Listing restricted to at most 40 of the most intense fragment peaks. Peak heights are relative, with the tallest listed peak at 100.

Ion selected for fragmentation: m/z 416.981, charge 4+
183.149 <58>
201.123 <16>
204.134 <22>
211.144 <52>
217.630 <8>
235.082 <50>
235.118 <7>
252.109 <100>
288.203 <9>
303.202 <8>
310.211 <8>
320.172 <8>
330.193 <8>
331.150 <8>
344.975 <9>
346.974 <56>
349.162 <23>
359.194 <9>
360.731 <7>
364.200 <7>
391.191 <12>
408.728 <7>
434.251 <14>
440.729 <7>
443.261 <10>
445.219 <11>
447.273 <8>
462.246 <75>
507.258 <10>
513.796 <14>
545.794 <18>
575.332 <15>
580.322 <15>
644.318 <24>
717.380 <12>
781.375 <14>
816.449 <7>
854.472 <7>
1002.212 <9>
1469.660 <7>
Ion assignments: 204.134 [y_2 +GK]; 303.202 [y_3 +V]; 507.258 [y_5 +GM(ox)]; 644.318 [y_6 +H]; 781.375 [y_7 +H]; 391.191 [y_7^2]; 440.729 [y_8^2 +V]; 545.794 [y_10^2 +PL]; 364.200 [y_10^3]; 252.109 [b_2 +NH]; 349.162 [b_3 +P]; 462.246 [b_4 +L]; 575.332 [b_5 +I]; 443.261 [y_5-CH4SO]; 580.322 [y_6-CH4SO]; 717.380 [y_7-CH4SO]; 359.194 [y_7-CH4SO^2]; 816.449 [y_8-CH4SO]; 408.728 [y_8-CH4SO^2]; 513.796 [y_10-CH4SO^2]; 235.082 [b_2-NH3]; 331.150 [b_3-H2O]; 445.219 [b_4-NH3]; 434.251 [a_4]; 183.149 [PL-CO internal]; 211.144 [PL internal]; 235.118 [HP internal]; 310.211 [PLV internal]; 447.273 [PLVH internal]
Potential peptides:
- NHPLIPLVHHGM(ox)VGK - 0.99
Chemical formula: C75H121N23O18S; Theoretical neutral mass: 1663.8981 Da; Share of listed intensity explained: 82%; Species: Chlorobaculum tepidum

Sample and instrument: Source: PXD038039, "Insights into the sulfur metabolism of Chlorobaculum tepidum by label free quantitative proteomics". The sample comes from Chlorobaculum tepidum TLS. Sample details: material: whole cell lysate; time: 40 hours post incubation. The digesting enzyme was trypsin. The technique used to fragment the peptides was HCD.